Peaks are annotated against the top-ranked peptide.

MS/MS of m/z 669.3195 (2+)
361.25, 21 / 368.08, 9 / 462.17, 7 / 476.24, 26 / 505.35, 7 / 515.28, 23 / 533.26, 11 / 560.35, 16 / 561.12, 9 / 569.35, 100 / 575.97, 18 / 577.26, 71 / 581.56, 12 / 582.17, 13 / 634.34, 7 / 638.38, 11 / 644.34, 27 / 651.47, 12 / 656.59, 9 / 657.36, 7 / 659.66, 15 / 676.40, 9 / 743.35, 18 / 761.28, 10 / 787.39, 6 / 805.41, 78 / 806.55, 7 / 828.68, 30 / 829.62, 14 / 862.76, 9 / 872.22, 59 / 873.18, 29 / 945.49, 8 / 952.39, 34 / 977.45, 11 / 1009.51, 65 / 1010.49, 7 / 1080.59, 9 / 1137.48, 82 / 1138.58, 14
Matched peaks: 361.25: y3, 476.24: y4, 577.26: y5, 676.40: y6, 805.41: y7, 952.39: y8, 1009.51: y9, 1080.59: y10, 1137.48: y11, 569.35: y11^2+, 533.26: b6, 761.28: b8, 977.45: b10, 787.39: y7-H2O, 515.28: b6-H2O, 644.34: b7-H2O, 743.35: b8-H2O, 634.34: a7, 806.55: y7 iso1, 1010.49: y9 iso1, 1138.58: y11 iso1
Leading candidate: TVGAGFEVTDGER (99%)
PTMs: none
Calculated mass: 1336.6259 Da
Share of listed intensity explained: 68%
Bond coverage: 9 of 12
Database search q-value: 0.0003
Order not shown by the fragments: T1-V2, G11-R13

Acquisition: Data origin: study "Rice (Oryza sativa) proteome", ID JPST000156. Material from Oryza sativa was analysed. Digestion was done with trypsin. Instrument used: LTQ Orbitrap. Fragment m/z values are accurate only to about 0.5.